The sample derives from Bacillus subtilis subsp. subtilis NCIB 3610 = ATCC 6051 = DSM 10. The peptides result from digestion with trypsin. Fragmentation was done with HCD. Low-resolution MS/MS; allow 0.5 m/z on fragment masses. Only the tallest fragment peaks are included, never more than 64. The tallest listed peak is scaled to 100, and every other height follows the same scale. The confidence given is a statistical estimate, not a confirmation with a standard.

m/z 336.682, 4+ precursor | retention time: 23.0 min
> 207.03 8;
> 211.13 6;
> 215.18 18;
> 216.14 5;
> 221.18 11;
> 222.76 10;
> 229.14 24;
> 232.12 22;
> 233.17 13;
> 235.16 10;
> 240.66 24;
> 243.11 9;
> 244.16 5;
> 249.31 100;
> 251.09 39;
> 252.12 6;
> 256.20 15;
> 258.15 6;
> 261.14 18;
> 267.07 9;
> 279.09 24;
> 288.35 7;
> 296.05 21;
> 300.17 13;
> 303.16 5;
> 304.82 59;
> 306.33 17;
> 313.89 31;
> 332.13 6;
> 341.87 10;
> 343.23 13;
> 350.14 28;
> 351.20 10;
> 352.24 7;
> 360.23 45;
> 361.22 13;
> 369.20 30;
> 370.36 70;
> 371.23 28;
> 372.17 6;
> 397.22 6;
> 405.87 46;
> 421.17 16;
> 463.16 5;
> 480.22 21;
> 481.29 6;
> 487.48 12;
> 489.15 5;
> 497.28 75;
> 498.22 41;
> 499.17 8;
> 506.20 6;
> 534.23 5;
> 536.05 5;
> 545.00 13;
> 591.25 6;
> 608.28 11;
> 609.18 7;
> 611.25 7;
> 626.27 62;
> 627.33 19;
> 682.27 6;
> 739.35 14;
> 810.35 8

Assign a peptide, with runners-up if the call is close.
AAIDYAIEHGRK (99%)

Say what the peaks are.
[(249.31, "y4^2"), (256.20, "b3"), (313.89, "y5^2"), (343.23, "y3-NH3 or a4"), (360.23, "y3"), (361.22, "y3 iso1"), (370.36, "y6^2"), (405.87, "y7^2"), (480.22, "y4-NH3"), (481.29, "y4-NH3 iso1"), (487.48, "y8^2"), (497.28, "y4"), (534.23, "b5"), (545.00, "y9^2"), (608.28, "y5-H2O"), (626.27, "y5"), (627.33, "y5 iso1"), (739.35, "y6"), (810.35, "y7")]